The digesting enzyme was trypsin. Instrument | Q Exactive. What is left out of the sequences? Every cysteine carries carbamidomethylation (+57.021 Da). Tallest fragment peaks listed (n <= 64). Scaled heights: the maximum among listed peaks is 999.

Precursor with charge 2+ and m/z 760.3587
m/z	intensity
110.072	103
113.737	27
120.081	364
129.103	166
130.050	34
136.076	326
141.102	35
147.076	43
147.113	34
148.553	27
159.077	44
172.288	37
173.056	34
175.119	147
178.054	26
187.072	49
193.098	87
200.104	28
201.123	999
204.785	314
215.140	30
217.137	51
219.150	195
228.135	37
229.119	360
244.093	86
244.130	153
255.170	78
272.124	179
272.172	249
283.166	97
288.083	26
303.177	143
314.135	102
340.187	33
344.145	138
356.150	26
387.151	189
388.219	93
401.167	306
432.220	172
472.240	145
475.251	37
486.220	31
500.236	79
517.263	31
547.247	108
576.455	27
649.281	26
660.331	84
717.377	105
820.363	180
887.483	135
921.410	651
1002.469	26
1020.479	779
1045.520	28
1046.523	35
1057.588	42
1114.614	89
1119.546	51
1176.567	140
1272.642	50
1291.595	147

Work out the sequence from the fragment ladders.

The 2+ precursor ion, m/z 760.3587, has neutral mass 1518.703 Da.

y ladder as read from the C-terminus, with water plus a proton (19.018) as the base:
y1 175.119: +156.101 = R
y2 303.177: +128.058 = Q
y3 432.220: +129.043 = E
y4 547.247: +115.027 = D
y5 660.331: +113.084 = L/I
y6 820.363: +160.032 = C(+57.02)
y7 921.410: +101.047 = T
y8 1020.479: +99.069 = V
y9 1119.546: +99.067 = V
y10 1176.567: +57.021 = G
y11 1291.595: +115.028 = D
Going from the last y ion to the whole peptide (MH+): 228.12 = a gap consistent with D + L/I, or E + V

b fragments, read from the N-terminus, starting with one proton (1.007):
b2 229.119: +228.112 = a gap consistent with D + L/I, or E + V, or M + P
b3 344.145: +115.026 = D
b4 401.167: +57.022 = G
b5 500.236: +99.069 = V

Combined: [228.112]DGVVTCLDEQR. These steps give only the mass of each gap. Any L could be I.

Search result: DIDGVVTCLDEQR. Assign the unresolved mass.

- DI: calculated 228.111, observed 228.112
Calculated mass 1518.698 Da; observed 1518.703 Da.

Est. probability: 0.99
Fragment matches: DG internal 173.06, y(1) 175.12, a(2) 201.12, b(2) 229.12, DGV internal 272.12, y(2) 303.18, b(3) 344.15, b(4) 401.17, y(3) 432.22, a(5) 472.24, LDEQ internal 486.22, b(5) 500.24, y(4) 547.25, y(5) 660.33, y(6) 820.36, y(7) 921.41, y(8)-H2O 1002.47, y(8) 1020.48, y(9) 1119.55, y(10) 1176.57, y(11) 1291.60
Likely also present: DAGYGGLGLSIEGPSK, 2+, precursor 760.88. Ions: y(1) 147.11, b(2) 187.07, b(3) 244.09, y(4) 388.22, y(5) 517.26, y(7) 717.38, y(9) 887.48, y(11) 1057.59, y(12) 1114.61